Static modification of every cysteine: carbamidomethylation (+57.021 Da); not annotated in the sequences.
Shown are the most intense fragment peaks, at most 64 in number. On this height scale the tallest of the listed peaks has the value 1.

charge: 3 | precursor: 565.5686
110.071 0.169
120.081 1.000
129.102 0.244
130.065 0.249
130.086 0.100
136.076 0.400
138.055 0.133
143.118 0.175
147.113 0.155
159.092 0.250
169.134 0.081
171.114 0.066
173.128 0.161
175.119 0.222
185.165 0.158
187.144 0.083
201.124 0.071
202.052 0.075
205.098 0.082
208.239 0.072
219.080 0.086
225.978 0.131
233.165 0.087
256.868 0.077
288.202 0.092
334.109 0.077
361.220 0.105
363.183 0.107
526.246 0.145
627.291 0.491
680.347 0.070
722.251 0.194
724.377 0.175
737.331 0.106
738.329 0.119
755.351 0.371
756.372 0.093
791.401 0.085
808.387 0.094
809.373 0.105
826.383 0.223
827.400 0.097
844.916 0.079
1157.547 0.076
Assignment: AM[Oxidation]DSDWFAQTYMGR (prob. 0.99)
Chemical formula: C73H103N19O24S2; Monoisotopic mass: 1693.6865 Da; Share of listed intensity explained: 55%; Bonds covered: 9 of 13; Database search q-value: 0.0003; Neutral mass: 1693.684 Da; Stretches of unproven order: A1-M2, S4-W6, M12-G13
Identified fragments:
immonium F	120.08
immonium Y	136.08
immonium W	159.09
y1	175.12
b2	219.08
b3	334.11
y3	363.18
y4	526.25
y5	627.29
b6	722.25
y6-H2O	737.33
y6-NH3	738.33
y6	755.35
y7-H2O	808.39
y7-NH3	809.37
y7	826.38

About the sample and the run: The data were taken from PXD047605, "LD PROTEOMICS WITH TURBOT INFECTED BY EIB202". The sample is from Scophthalmus maximus. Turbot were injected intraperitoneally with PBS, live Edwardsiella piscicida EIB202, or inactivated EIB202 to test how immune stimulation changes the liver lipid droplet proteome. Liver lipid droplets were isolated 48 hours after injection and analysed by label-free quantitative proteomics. Sample conditions: material: liver lipid droplets; time: 48 hours post-injection; treatment: PBS injection (control). The proteins had been digested by trypsin. The fragmentation method was HCD, and the measurements were made on Q Exactive HF.